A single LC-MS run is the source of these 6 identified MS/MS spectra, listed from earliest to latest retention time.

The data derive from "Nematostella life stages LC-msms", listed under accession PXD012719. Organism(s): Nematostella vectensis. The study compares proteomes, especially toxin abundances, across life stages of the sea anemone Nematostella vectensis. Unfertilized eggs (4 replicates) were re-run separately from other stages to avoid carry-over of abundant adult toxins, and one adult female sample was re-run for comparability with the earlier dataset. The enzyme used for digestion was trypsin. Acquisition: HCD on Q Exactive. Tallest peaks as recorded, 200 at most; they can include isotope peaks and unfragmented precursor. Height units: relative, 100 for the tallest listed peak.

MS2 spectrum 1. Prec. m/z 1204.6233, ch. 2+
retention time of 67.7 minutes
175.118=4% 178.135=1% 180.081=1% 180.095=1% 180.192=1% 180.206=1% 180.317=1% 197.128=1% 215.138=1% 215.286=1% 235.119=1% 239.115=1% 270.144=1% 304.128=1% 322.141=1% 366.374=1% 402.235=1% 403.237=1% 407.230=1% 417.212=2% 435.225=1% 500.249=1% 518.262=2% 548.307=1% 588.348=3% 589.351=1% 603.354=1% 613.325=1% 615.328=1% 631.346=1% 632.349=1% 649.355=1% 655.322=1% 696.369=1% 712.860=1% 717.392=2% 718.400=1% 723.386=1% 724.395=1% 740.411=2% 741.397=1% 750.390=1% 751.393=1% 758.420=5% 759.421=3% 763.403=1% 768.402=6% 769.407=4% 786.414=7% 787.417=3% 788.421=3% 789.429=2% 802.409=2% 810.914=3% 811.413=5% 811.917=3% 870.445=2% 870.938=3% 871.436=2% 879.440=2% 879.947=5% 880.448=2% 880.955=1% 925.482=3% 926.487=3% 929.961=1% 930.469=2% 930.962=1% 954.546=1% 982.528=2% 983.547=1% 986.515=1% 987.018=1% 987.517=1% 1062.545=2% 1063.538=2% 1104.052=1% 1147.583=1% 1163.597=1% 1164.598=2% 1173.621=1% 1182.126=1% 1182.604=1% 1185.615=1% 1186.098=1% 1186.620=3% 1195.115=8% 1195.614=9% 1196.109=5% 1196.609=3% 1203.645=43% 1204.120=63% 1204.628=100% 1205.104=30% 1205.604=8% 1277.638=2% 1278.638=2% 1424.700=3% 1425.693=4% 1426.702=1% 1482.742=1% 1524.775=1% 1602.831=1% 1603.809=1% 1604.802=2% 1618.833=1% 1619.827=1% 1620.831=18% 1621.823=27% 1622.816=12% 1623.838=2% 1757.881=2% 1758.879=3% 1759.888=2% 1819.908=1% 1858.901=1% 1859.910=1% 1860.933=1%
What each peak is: {"175.118": "y1 +R", "588.348": "y5", "717.392": "y6 +E", "925.482": "y8 +HA", "1062.545": "y9 +H", "1163.597": "y10 +T", "1277.638": "y11 +N", "1424.700": "y12 +F", "712.860": "y12^2", "1620.831": "y14 +PV", "810.914": "y14^2", "1757.881": "y15 +H", "879.440": "y15^2", "1858.901": "y16 +T", "929.961": "y16^2", "986.515": "y17^2 +L", "435.225": "b4", "548.307": "b5 +L", "649.355": "b6 +T", "786.414": "b7 +H", "982.528": "b9 +PV", "1618.833": "b14", "1602.831": "y14-18", "1603.809": "y14-17", "802.409": "y14-17^2", "870.445": "y15-18^2", "870.938": "y15-17^2", "270.144": "b3-18", "417.212": "b4-18", "631.346": "b6-18", "768.402": "b7-18", "613.325": "b11-18^2", "407.230": "a4", "758.420": "a7", "1195.115": "precursor-17^2", "197.128": "int. PV", "215.138": "int. LT", "235.119": "int. HP", "239.115": "int. TH", "304.128": "int. SSF-18", "322.141": "int. SSF", "589.351": "y5+i", "632.349": "b6-18+i", "718.400": "y6+i", "759.421": "a7+i", "769.407": "b7-18+i", "787.417": "b7+i", "788.421": "b7+2i", "789.429": "b7+3i", "811.413": "y14^2+i", "811.917": "y14^2+2i", "871.436": "y15-17^2+i", "879.947": "y15^2+i", "880.448": "y15^2+2i", "880.955": "y15^2+3i", "926.487": "y8+i", "930.469": "y16^2+i", "987.018": "y17^2+i", "987.517": "y17^2+2i", "1164.598": "y10+i", "1195.614": "precursor-17^2+i", "1196.109": "precursor-17^2+2i", "1196.609": "precursor-17^2+3i", "1278.638": "y11+i", "1425.693": "y12+i", "1426.702": "y12+2i", "1604.802": "y14-17+i", "1619.827": "b14+i", "1621.823": "y14+i", "1622.816": "y14+2i", "1758.879": "y15+i", "1759.888": "y15+2i", "1859.910": "y16+i"}
Proposed peptides:
1. LSSFLTHPVFNTHHAETNVVR with an M+2 precursor, near certain
Chemical formula: C108H164N32O31
Cleavages seen: 13 of 20
Observed mass: 2407.232 Da (M+2 peak)
Order not shown by the fragments: L1-F4, P8-V9, T17-V20

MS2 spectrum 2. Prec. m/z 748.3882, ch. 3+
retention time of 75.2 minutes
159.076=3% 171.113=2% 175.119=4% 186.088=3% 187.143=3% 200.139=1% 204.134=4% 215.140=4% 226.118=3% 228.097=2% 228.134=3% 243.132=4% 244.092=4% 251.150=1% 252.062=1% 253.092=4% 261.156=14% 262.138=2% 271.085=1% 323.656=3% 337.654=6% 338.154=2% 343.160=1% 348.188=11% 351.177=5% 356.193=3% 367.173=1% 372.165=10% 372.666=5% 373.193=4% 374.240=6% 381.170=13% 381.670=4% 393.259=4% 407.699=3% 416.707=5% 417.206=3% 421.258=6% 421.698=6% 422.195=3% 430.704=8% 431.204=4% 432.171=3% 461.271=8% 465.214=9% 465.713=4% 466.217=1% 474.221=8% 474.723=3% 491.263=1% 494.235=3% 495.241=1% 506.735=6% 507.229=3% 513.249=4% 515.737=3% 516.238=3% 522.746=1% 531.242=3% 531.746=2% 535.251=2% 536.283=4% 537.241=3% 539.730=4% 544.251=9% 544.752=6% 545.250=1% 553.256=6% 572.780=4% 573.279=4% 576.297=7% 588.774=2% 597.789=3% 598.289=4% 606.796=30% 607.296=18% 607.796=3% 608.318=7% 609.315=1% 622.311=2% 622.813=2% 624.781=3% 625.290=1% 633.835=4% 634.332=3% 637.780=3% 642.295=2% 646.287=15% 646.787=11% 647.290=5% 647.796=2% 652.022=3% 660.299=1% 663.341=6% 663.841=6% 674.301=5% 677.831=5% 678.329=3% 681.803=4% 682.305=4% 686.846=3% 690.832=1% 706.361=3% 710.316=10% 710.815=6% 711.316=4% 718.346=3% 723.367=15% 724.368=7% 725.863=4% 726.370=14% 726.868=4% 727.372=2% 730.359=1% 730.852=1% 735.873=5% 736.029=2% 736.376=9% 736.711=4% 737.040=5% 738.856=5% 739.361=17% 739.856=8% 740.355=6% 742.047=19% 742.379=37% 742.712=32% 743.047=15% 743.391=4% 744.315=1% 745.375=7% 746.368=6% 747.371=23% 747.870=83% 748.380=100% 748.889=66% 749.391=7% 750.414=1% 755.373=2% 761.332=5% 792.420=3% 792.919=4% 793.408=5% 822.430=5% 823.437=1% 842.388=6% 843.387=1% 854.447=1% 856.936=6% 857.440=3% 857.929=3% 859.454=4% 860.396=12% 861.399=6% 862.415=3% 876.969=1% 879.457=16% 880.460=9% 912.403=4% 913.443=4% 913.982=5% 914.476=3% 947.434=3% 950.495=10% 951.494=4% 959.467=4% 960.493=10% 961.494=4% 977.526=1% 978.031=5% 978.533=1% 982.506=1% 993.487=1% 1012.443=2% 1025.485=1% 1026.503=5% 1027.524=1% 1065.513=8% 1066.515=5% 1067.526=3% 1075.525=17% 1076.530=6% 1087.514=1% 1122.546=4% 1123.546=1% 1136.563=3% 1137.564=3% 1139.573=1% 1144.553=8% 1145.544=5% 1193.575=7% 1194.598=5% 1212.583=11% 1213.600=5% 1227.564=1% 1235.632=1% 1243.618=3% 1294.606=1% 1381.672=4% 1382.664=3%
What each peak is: {"175.119": "y1 +R", "608.318": "y6", "745.375": "y7 +H", "373.193": "y7^2", "860.396": "y8 +D", "430.704": "y8^2", "959.467": "y9 +V", "1087.514": "y10 +Q", "1144.553": "y11 +G", "572.780": "y11^2", "1243.618": "y12 +V", "622.311": "y12^2", "735.873": "y14^2 +VQ", "792.420": "y15^2 +L", "856.936": "y16^2 +E", "977.526": "y18^2 +KL", "652.022": "y18^3", "842.388": "y8-18", "421.698": "y8-18^2", "677.831": "y13-17^2", "271.085": "b2-18", "513.249": "b4-17", "642.295": "b5-17", "755.373": "b6-17", "854.447": "b7-17", "982.506": "b8-17", "491.263": "b8-18^2", "633.835": "b11-17^2", "742.047": "precursor-18^3", "742.379": "precursor-17^3", "343.160": "int. QVD", "367.173": "int. HGTA", "422.195": "y8-18^2+i", "431.204": "y8^2+i", "573.279": "y11^2+i", "622.813": "y12^2+i", "634.332": "b11-17^2+i", "678.329": "y13-17^2+i", "736.376": "y14^2+i", "742.712": "precursor-17^3+i", "743.047": "precursor-17^3+2i", "792.919": "y15^2+i", "843.387": "y8-18+i", "857.440": "y16^2+i", "861.399": "y8+i", "978.031": "y18^2+i", "978.533": "y18^2+2i"}
Proposed peptides:
1. QC[+57.0215]KLELVQVGQVDHGTAFGR with an M+1 precursor, very likely
Chemical formula: C96H156N30O30S
Cleavages seen: 12 of 19
Observed mass: 2242.143 Da (M+1 peak)
Order not shown by the fragments: Q1-C2, K3-L4, V7-Q8, G15-G19

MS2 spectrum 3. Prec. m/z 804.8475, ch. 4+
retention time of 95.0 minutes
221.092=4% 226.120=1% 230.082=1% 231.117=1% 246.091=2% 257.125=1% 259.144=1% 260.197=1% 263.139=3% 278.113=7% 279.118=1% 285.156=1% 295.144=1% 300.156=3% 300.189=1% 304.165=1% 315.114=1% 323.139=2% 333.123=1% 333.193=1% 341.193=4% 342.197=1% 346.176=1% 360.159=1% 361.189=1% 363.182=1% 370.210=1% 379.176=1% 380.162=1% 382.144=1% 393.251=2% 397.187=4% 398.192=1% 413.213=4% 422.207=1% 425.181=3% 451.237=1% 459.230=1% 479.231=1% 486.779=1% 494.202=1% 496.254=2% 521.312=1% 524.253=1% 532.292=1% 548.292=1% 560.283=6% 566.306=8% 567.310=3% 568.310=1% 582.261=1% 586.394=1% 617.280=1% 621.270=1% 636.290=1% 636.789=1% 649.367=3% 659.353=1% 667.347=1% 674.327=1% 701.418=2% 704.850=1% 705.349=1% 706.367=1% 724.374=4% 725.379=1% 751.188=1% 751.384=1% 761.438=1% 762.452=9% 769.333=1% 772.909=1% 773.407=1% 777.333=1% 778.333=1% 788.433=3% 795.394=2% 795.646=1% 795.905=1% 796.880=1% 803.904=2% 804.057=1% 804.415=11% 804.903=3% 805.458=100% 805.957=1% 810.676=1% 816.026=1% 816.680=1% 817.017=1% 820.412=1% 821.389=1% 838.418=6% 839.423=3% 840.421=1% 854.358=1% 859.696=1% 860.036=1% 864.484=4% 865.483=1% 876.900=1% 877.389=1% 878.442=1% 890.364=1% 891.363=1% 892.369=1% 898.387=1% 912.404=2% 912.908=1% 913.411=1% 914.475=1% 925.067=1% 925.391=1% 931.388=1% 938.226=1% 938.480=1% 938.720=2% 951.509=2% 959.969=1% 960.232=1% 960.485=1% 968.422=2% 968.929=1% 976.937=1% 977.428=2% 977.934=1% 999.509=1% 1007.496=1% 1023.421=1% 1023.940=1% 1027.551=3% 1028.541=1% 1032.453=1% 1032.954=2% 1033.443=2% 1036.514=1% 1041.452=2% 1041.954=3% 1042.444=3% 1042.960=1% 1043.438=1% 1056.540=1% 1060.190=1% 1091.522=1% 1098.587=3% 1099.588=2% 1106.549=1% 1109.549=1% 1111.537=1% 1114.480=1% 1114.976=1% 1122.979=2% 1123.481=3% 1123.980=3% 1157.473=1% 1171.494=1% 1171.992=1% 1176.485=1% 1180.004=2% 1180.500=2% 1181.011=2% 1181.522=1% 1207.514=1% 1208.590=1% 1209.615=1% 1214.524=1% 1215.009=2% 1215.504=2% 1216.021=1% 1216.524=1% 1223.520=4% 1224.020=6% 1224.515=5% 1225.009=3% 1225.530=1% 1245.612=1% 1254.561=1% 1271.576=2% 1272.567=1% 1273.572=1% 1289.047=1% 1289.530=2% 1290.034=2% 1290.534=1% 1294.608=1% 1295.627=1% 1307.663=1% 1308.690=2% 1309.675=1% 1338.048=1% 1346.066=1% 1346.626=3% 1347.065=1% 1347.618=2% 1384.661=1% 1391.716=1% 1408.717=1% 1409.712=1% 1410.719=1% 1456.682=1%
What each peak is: {"341.193": "y3 +HGK", "566.306": "y5 +PQ", "667.347": "y6 +T", "724.374": "y7 +G", "838.418": "y8 +N", "951.509": "y9 +L", "1111.537": "y10 +C[+57.0215]", "1271.576": "y11 +C[+57.0215]", "636.290": "y11^2", "1384.661": "y12 +I", "796.880": "y14^2 +HA", "876.900": "y15^2 +C[+57.0215]", "912.404": "y16^2 +A", "976.937": "y17^2 +E", "1041.452": "y18^2 +E", "1122.979": "y19^2 +Y", "1180.004": "y20^2 +N", "1223.520": "y21^2 +S", "816.026": "y21^3", "1289.047": "y22^2 +M", "859.696": "y22^3", "1346.066": "y23^2 +N", "221.092": "b2 +GY", "278.113": "b3 +G", "425.181": "b4 +F", "524.253": "b5 +V", "769.333": "b7 +NM", "1023.421": "b27^3", "706.367": "y7-18", "820.412": "y8-18", "821.389": "y8-17", "968.422": "y17-17^2", "1032.453": "y18-18^2", "1032.954": "y18-17^2", "1114.480": "y19-17^2", "1171.494": "y20-17^2", "1214.524": "y21-18^2", "1215.009": "y21-17^2", "621.270": "b6-17", "397.187": "a4", "496.254": "a5", "285.156": "int. LNG", "304.165": "int. GFV", "315.114": "int. NMS-18", "333.123": "int. NMS", "361.189": "int. FVN", "279.118": "b3+i", "342.197": "y3+i", "398.192": "a4+i", "567.310": "y5+i", "568.310": "y5+2i", "636.789": "y11^2+i", "725.379": "y7+i", "839.423": "y8+i", "840.421": "y8+2i", "860.036": "y22^3+i", "912.908": "y16^2+i", "913.411": "y16^2+2i", "968.929": "y17-17^2+i", "1041.954": "y18^2+i", "1114.976": "y19-17^2+i", "1123.481": "y19^2+i", "1123.980": "y19^2+2i", "1171.992": "y20-17^2+i", "1180.500": "y20^2+i", "1181.011": "y20^2+2i", "1181.522": "y20^2+3i", "1215.504": "y21-17^2+i", "1224.020": "y21^2+i", "1224.515": "y21^2+2i", "1225.009": "y21^2+3i"}
Proposed peptides:
1. GYGFVNMSNYEEAC[+57.0215]HAIC[+57.0215]C[+57.0215]LNGTPQHGK with an M+2 precursor, near certain
Chemical formula: C135H200N40O44S4
Cleavages seen: 23 of 27
Observed mass: 3215.361 Da (M+2 peak)
Order not shown by the fragments: G1-Y2, H15-A16, P24-Q25, H26-G27

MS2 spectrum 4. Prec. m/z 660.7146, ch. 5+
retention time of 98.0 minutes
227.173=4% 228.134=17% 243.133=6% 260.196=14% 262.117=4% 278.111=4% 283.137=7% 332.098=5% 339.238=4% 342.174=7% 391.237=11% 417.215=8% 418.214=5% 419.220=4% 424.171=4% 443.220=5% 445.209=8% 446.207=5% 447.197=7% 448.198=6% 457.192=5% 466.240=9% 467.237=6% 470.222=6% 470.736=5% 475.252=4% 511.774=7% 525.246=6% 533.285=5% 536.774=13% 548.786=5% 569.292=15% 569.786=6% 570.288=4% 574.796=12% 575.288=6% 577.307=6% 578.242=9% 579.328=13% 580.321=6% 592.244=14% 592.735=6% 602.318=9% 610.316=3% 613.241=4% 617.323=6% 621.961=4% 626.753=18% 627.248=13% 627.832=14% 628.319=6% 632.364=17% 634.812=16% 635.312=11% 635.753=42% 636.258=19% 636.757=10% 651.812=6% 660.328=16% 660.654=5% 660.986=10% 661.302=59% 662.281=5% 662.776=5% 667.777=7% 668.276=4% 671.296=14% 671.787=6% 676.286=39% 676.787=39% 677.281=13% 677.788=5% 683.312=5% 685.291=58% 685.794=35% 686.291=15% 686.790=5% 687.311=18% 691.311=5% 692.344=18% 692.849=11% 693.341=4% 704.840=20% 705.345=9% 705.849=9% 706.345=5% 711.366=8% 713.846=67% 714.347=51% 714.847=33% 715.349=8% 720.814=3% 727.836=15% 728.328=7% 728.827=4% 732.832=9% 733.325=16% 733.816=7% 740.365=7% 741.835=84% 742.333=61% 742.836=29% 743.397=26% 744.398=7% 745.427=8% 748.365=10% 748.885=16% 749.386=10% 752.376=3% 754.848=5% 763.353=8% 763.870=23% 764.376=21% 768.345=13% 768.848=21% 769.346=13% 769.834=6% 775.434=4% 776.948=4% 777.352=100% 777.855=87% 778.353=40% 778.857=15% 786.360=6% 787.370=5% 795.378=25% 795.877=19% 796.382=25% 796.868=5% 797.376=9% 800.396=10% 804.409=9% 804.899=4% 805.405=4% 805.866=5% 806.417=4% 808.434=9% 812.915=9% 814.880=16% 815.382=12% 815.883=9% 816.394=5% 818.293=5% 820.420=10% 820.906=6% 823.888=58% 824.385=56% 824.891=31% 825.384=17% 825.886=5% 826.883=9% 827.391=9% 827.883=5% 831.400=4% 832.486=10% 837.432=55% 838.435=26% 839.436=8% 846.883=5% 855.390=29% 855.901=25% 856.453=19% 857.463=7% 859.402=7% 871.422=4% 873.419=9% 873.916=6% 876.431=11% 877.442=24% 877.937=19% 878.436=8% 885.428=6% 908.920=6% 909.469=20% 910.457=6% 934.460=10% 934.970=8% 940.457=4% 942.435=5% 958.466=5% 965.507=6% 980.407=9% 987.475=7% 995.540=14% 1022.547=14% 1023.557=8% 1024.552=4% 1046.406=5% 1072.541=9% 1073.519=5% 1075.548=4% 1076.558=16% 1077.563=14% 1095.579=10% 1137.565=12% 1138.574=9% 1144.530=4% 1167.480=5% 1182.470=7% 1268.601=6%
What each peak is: {"260.196": "y2 +IK", "391.237": "y3 +M", "577.307": "y4 +W", "837.432": "y6 +PY", "1022.547": "y8 +GK", "511.774": "y8^2", "1137.565": "y9 +D", "569.292": "y9^2", "1268.601": "y10 +M", "634.812": "y10^2", "713.846": "y12^2 +GT", "795.378": "y13^2 +Y", "823.888": "y14^2 +G", "873.419": "y15^2 +V", "332.098": "b3 +C[+57.0215]GN", "1046.406": "b9", "592.244": "b10^2 +H", "635.753": "b11^2 +S", "424.171": "b11^3", "685.291": "b12^2 +V", "457.192": "b12^3", "741.835": "b13^2 +L", "777.352": "b14^2 +A", "826.883": "b15^2 +V", "855.390": "b16^2 +G", "704.840": "y12-18^2", "786.360": "y13-18^2", "814.880": "y14-18^2", "626.753": "b11-18^2", "676.286": "b12-18^2", "676.787": "b12-17^2", "732.832": "b13-18^2", "733.325": "b13-17^2", "768.345": "b14-18^2", "768.848": "b14-17^2", "846.883": "b16-17^2", "825.384": "precursor^4", "228.134": "int. AVG", "278.111": "int. GYG", "578.242": "int. PYWM", "635.312": "y10^2+i", "636.258": "b11^2+i", "636.757": "b11^2+2i", "685.794": "b12^2+i", "686.291": "b12^2+2i", "686.790": "b12^2+3i", "705.345": "y12-18^2+i", "705.849": "y12-18^2+2i", "706.345": "y12-18^2+3i", "714.347": "y12^2+i", "714.847": "y12^2+2i", "715.349": "y12^2+3i", "742.333": "b13^2+i", "742.836": "b13^2+2i", "769.346": "b14-17^2+i", "777.855": "b14^2+i", "778.353": "b14^2+2i", "778.857": "b14^2+3i", "795.877": "y13^2+i", "796.382": "y13^2+2i", "815.382": "y14-18^2+i", "815.883": "y14-18^2+2i", "824.385": "y14^2+i", "824.891": "y14^2+2i", "827.391": "b15^2+i", "838.435": "y6+i", "839.436": "y6+2i", "873.916": "y15^2+i", "1023.557": "y8+i", "1024.552": "y8+2i", "1138.574": "y9+i"}
Proposed peptides:
1. C[+57.0215]GNKNEDLDHSVLAVGYGTMDGKPYWMIK with an M+1 precursor, near certain
Chemical formula: C144H220N38O45S3
Cleavages seen: 17 of 28
Observed mass: 3298.537 Da (M+1 peak)
Order not shown by the fragments: C1-N3, K4-D9, G18-T19, G22-K23, P24-Y25, I28-K29

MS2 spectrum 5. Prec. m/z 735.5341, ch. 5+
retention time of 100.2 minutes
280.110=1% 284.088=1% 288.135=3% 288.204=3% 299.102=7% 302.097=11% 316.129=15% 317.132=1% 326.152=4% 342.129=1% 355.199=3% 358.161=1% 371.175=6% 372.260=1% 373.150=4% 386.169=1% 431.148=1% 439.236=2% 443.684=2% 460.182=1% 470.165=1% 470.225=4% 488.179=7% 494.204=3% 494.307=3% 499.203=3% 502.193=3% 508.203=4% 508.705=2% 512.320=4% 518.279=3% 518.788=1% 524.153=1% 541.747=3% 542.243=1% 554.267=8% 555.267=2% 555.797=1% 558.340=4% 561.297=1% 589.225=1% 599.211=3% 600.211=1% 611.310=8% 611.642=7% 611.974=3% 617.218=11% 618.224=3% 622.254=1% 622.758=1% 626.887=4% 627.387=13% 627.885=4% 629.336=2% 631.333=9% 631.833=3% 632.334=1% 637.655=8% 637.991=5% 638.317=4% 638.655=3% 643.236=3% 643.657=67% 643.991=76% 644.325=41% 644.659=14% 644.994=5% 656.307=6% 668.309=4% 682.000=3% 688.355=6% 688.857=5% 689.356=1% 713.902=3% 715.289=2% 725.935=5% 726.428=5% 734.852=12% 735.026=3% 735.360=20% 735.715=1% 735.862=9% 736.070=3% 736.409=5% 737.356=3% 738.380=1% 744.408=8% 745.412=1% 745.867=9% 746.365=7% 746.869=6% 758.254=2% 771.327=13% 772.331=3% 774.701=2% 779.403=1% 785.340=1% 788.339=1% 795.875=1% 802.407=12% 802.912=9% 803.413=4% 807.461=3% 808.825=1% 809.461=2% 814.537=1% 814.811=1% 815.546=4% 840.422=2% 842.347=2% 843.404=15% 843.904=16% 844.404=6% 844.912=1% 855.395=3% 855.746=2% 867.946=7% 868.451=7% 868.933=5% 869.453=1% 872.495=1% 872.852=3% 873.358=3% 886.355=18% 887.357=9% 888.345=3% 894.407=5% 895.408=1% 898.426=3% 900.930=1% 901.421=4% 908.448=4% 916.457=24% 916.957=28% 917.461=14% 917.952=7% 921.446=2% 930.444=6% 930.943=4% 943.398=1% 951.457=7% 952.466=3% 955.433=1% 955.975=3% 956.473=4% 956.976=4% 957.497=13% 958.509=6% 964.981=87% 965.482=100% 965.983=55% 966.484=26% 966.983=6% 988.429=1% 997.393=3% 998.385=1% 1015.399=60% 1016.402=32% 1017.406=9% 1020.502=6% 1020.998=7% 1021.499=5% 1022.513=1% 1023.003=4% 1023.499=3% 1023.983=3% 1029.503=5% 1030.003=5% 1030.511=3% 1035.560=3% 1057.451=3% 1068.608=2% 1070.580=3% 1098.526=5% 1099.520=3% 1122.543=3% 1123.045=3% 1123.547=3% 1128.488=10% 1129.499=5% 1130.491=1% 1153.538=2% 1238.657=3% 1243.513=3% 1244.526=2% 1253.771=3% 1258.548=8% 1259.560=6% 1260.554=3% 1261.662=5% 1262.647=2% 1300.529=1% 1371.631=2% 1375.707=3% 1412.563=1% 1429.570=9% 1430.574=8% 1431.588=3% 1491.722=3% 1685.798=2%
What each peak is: {"372.260": "y3 +KPK", "558.340": "y4 +W", "744.408": "y6 +GE", "872.495": "y7 +K", "1035.560": "y8 +Y", "518.279": "y8^2", "1261.662": "y10 +PE", "631.333": "y10^2", "1375.707": "y11 +N", "688.355": "y11^2", "745.867": "y12^2 +D", "802.407": "y13^2 +I", "916.457": "y15^2 +PM", "611.310": "y15^3", "964.981": "y16^2 +P", "643.657": "y16^3", "1029.503": "y17^2 +E", "1122.543": "y18^2 +W", "355.199": "b3 +KPE", "470.225": "b4 +D", "656.307": "b5 +W", "771.327": "b6 +D", "386.169": "b6^2", "886.355": "b7 +D", "443.684": "b7^2", "1015.399": "b8 +E", "508.203": "b8^2", "1128.488": "b9 +I", "1243.513": "b10 +D", "622.254": "b10^2", "1300.529": "b11 +G", "1429.570": "b12 +E", "715.289": "b12^2", "872.852": "b14^2 +WE", "737.356": "y12-17^2", "955.975": "y16-18^2", "1020.502": "y17-18^2", "997.393": "b8-18", "499.203": "b8-18^2", "1412.563": "b12-17", "284.088": "int. DGE-18", "288.135": "int. EW-28", "302.097": "int. DGE", "316.129": "int. EW", "326.152": "int. PPM", "342.129": "int. PED", "358.161": "int. DEI", "373.150": "int. GEW", "439.236": "int. PPMI", "488.179": "int. DGEW", "502.193": "int. GEWE", "554.267": "int. PPMID", "643.236": "int. PEDWD", "668.309": "int. PPMIDN", "317.132": "int. EW+i", "508.705": "b8^2+i", "555.267": "int. PPMID+i", "611.642": "y15^3+i", "611.974": "y15^3+2i", "622.758": "b10^2+i", "631.833": "y10^2+i", "632.334": "y10^2+2i", "643.991": "y16^3+i", "644.325": "y16^3+2i", "644.659": "y16^3+3i", "688.857": "y11^2+i", "689.356": "y11^2+2i", "745.412": "y6+i", "746.365": "y12^2+i", "746.869": "y12^2+2i", "772.331": "b6+i", "802.912": "y13^2+i", "803.413": "y13^2+2i", "873.358": "b14^2+i", "887.357": "b7+i", "916.957": "y15^2+i", "917.461": "y15^2+2i", "956.473": "y16-18^2+i", "956.976": "y16-18^2+2i", "965.482": "y16^2+i", "965.983": "y16^2+2i", "966.484": "y16^2+3i", "1016.402": "b8+i", "1017.406": "b8+2i", "1020.998": "y17-18^2+i", "1021.499": "y17-18^2+2i", "1030.003": "y17^2+i", "1030.511": "y17^2+2i", "1123.045": "y18^2+i", "1123.547": "y18^2+2i", "1129.499": "b9+i", "1244.526": "b10+i", "1430.574": "b12+i", "1431.588": "b12+2i"}
Proposed peptides:
1. KPEDWDDEIDGEWEPPMIDNPEYKGEWKPK with an M+1 precursor, near certain
Chemical formula: C166H234N38O55S
Cleavages seen: 22 of 29
Observed mass: 3672.634 Da (M+1 peak)
Order not shown by the fragments: K1-E3, P16-M17, P21-E22, G25-E26, K28-K30

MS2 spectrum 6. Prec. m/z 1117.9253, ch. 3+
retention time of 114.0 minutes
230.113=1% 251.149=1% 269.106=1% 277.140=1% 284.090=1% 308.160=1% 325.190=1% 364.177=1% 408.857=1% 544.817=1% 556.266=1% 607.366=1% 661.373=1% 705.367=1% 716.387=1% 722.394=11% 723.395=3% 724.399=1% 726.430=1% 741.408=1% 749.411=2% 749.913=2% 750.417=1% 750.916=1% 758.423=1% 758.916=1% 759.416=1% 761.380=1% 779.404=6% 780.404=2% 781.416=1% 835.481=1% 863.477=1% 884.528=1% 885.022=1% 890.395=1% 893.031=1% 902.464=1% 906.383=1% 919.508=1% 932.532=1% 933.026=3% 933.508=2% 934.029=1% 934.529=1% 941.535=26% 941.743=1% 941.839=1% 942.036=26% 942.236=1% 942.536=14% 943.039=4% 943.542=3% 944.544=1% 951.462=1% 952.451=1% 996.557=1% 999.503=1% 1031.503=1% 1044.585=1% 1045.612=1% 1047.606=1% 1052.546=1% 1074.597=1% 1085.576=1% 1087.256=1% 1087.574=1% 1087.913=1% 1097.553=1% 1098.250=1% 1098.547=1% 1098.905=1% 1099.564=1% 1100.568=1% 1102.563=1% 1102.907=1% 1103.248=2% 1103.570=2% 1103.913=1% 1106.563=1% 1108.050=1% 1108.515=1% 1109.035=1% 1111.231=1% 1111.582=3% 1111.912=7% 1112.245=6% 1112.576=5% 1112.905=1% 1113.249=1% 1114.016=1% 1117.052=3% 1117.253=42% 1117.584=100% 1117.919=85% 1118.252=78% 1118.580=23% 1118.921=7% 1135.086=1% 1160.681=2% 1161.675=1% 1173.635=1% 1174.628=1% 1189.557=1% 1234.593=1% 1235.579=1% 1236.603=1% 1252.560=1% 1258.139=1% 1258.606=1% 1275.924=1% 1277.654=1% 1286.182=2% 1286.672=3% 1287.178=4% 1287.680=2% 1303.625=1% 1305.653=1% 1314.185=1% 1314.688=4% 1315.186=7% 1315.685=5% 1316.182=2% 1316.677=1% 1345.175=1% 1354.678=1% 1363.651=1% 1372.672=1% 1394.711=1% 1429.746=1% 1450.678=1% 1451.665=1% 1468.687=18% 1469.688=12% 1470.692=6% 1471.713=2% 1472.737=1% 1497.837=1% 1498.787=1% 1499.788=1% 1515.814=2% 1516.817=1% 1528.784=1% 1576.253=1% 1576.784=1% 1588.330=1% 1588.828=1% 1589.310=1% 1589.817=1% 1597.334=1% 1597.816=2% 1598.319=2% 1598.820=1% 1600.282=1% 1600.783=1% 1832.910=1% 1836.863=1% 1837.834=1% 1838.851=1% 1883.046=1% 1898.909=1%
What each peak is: {"779.404": "y7", "951.462": "y9 +GD", "1468.687": "y13", "1898.909": "y17", "1258.139": "y22^2", "1314.688": "y23^2 +I", "1528.784": "y27^2", "1597.334": "y28^2 +H", "607.366": "b5", "722.394": "b6 +D", "835.481": "b7 +I", "932.532": "b8 +P", "544.817": "b9^2 +R", "726.430": "b12^2 +LHL", "941.535": "b16^2", "1286.182": "b22^2", "1588.330": "b28^2", "1450.678": "y13-18", "277.140": "b2-17", "705.367": "b6-17", "661.373": "b11-17^2", "933.026": "b16-17^2", "1277.654": "b22-17^2", "1111.582": "precursor-17^3", "1117.253": "precursor^3", "251.149": "int. HI", "723.395": "b6+i", "724.399": "b6+2i", "780.404": "y7+i", "942.036": "b16^2+i", "942.536": "b16^2+2i", "943.039": "b16^2+3i", "1111.912": "precursor-17^3+i", "1112.245": "precursor-17^3+2i", "1112.576": "precursor-17^3+3i", "1117.584": "precursor^3+i", "1117.919": "precursor^3+2i", "1118.252": "precursor^3+3i", "1315.186": "y23^2+i", "1315.685": "y23^2+2i", "1316.182": "y23^2+3i", "1469.688": "y13+i", "1470.692": "y13+2i", "1588.828": "b28^2+i"}
Proposed peptides:
1. RHISLDIPRLHLTTIDPIC[+57.0215]FGDAFTGVER with an M+2 precursor, very likely
Chemical formula: C149H237N43O43S
Cleavages seen: 12 of 28
Observed mass: 3350.754 Da (M+2 peak)
Order not shown by the fragments: I3-L5, L10-L12, T13-D16, P17-F20, G21-D22, A23-E28